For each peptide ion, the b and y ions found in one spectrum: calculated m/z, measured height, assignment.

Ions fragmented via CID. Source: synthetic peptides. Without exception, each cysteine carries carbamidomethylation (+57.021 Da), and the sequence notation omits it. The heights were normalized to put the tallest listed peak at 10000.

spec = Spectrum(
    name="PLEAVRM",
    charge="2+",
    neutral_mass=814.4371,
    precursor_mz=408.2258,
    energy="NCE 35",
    m_z=[150.058, 211.144, 306.159, 333.700, 340.187, 359.699, 476.265, 510.292, 605.308, 666.393, 718.392],
    rel=[100, 2800, 400, 1600, 1100, 200, 2500, 100, 10000, 300, 1700],
    annotation=["y1", "b2", "y2", "b6++", "b3", "y6++", "y4", "b5", "y5", "b6", "y6"]
)

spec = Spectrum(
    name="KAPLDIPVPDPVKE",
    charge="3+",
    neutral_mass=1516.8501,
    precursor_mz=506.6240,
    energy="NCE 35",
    m_z=[236.642, 276.155, 319.697, 342.682, 368.224, 417.758, 440.742, 466.284, 472.277, 497.284, 523.798, 525.303, 587.304, 621.858, 638.387, 684.356, 685.906, 783.425, 834.508, 880.477],
    rel=[100, 200, 300, 10000, 6499, 4199, 3601, 200, 1000, 400, 200, 900, 200, 400, 3601, 6499, 3101, 200, 3601, 600],
    annotation=["y4++", "y2", "b6++", "y6++", "b7++", "b8++", "y8++", "b9++", "y4", "y9++", "b10++", "b5", "y5", "b12++", "b6", "y6", "b13++", "y7", "b8", "y8"]
)

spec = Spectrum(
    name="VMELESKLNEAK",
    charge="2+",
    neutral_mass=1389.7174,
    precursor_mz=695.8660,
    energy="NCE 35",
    m_z=[218.150, 231.116, 347.193, 360.159, 395.227, 409.210, 459.748, 461.235, 473.243, 516.290, 522.773, 574.320, 580.812, 587.295, 602.285, 622.813, 646.332, 702.414, 789.446, 817.412, 918.489, 930.496, 1031.573, 1044.539, 1160.616, 1173.582, 1244.619, 1291.656],
    rel=[1700, 1600, 300, 3201, 400, 100, 200, 2500, 900, 3101, 300, 4900, 10000, 800, 1500, 300, 8799, 1801, 9702, 900, 8799, 1600, 6299, 1300, 6201, 6001, 2100, 200],
    annotation=["y2", "b2", "y3", "b3", "y7++", "b7++", "y8++", "y4", "b4", "y9++", "b9++", "y5", "y10++", "b10++", "b5", "b11++", "y11++", "y6", "y7", "b7", "y8", "b8", "y9", "b9", "y10", "b10", "b11", "y11"]
)

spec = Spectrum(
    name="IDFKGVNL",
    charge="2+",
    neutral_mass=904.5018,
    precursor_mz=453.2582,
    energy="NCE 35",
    m_z=[132.102, 229.118, 246.145, 376.187, 387.711, 396.716, 402.235, 504.282, 530.330, 660.372, 677.398, 774.414, 792.425],
    rel=[200, 5098, 1801, 700, 1801, 100, 400, 300, 900, 3201, 10000, 2500, 3000],
    annotation=["y1", "b2", "y2", "b3", "b7++", "y7++", "y4", "b4", "y5", "b6", "y6", "b7", "y7"]
)

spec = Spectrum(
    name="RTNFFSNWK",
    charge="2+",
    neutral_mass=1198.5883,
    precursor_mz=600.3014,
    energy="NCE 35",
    m_z=[258.156, 260.137, 333.192, 341.171, 372.199, 377.188, 447.235, 471.727, 519.267, 522.251, 527.249, 534.267, 666.336, 681.336, 753.368, 828.404, 867.411, 942.447, 1043.495, 1053.490],
    rel=[200, 300, 2300, 200, 600, 200, 700, 200, 3000, 200, 1300, 1700, 4199, 800, 2500, 400, 10000, 200, 600, 5498],
    annotation=["b2", "b4++", "y2", "y5++", "b3", "b6++", "y3", "y7++", "b4", "y8++", "b8++", "y4", "b5", "y5", "b6", "y6", "b7", "y7", "y8", "b8"]
)

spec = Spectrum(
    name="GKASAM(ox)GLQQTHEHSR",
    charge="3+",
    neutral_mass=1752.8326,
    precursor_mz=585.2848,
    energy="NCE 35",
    m_z=[186.124, 257.161, 333.159, 399.210, 415.230, 494.748, 528.253, 545.271, 562.265, 568.284, 596.794, 613.801, 665.311, 670.312, 678.322, 705.831, 732.371, 749.347, 766.359, 784.865, 790.368, 860.429, 894.418],
    rel=[500, 300, 200, 500, 100, 100, 500, 200, 200, 2000, 600, 100, 600, 1100, 300, 1200, 200, 3999, 200, 10000, 200, 100, 300],
    annotation=["b2", "b3", "y5++", "y3", "b5", "b10++", "y4", "b11++", "b6", "y9++", "y10++", "b12++", "y5", "y11++", "b13++", "y12++", "b8", "y13++", "y6", "y14++", "b15++", "b9", "y7"]
)

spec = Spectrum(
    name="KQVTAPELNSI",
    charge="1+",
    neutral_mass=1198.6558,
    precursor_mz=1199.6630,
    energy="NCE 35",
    m_z=[356.229, 446.261, 457.277, 528.314, 625.367, 672.356, 743.393, 754.409, 844.441, 867.493, 943.509, 981.536, 1068.568, 1071.568],
    rel=[100, 200, 200, 3501, 200, 10000, 2400, 1801, 1000, 3601, 700, 3101, 2500, 800],
    annotation=["b3", "y4", "b4", "b5", "b6", "y6", "y7", "b7", "y8", "b8", "y9", "b9", "b10", "y10"]
)